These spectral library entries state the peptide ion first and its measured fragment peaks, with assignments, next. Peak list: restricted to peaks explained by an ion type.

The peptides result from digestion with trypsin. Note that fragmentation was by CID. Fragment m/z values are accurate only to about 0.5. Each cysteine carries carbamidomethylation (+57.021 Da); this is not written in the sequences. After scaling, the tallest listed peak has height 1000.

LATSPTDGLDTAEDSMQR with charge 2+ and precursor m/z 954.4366
668.3: 289 b7-H2O+
765.2: 434 y6+
768.4: 761 y14++
811.9: 1000 y15++
838.3: 157 b9-H2O+
937.2: 956 y8+
938.1: 479 y8+ iso1
1052.3: 452 y9+
1053.3: 306 y9+ iso1
1143.4: 165 b12+
1222.6: 564 y11+
1438.5: 156 y13+
1535.5: 245 y14+
1536.7: 234 y14+ iso1
1733.7: 170 b17+
Probability: 99%